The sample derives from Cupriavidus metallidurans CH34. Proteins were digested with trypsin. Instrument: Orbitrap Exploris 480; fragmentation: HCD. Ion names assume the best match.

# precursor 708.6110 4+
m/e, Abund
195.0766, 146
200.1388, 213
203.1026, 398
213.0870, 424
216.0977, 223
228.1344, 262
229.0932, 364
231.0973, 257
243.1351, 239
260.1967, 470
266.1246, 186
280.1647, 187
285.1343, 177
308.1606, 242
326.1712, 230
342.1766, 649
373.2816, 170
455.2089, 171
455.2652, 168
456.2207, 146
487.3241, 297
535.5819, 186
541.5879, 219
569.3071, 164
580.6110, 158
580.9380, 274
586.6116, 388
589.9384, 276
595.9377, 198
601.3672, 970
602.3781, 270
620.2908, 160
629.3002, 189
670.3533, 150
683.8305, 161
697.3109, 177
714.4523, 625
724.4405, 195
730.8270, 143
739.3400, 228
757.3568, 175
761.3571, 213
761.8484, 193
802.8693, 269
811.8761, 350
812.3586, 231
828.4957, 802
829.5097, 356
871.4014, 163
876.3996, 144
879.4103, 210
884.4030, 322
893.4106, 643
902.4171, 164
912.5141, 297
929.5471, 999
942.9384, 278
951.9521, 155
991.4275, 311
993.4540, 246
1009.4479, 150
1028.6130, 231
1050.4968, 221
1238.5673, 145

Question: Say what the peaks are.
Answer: 260.1967 y2, 373.2816 y3, 487.3241 y4, 601.3672 y5, 714.4523 y6, 828.4957 y7, 929.5471 y8, 1028.6130 y9, 231.0973 b2, 620.2908 b5, 757.3568 b6, 1009.4479 b8, 902.4171 b14^2+, 951.9521 b15^2+, 912.5141 y8-NH3, 213.0870 b2-H2O, 326.1712 b3-H2O, 455.2089 b4-H2O, 739.3400 b6-H2O, 876.3996 b7-H2O, 991.4275 b8-H2O, 761.3571 b12-H2O^2+, 761.8484 b12-NH3^2+, 811.8761 b13-H2O^2+, 812.3586 b13-NH3^2+, 893.4106 b14-H2O^2+, 942.9384 b15-H2O^2+, 993.4540 b16-H2O^2+, 1050.4968 b17-H2O^2+, 203.1026 a2, 200.1388 internal-NL-CO, 216.0977 internal-TN, 228.1344 internal-NL, 229.0932 internal-NN, 243.1351 internal-LE, 266.1246 internal-HQ, 285.1343 internal-FH, 342.1766 internal-NLN, 455.2652 internal-LNNL, 456.2207 internal-NLNN

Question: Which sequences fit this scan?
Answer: ETLEFHHDKHHQTYVTNLNNLIK
Reliability: 0.99

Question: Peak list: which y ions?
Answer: y2, y3, y4, y5, y6, y7, y8 and y9.

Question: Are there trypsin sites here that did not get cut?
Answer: Cleavage did not occur after K9; the total is 1.

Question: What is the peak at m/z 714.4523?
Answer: You are looking at y6 at m/z 714.4523, which corresponds to the last 6 residues (LNNLIK), charge 1+.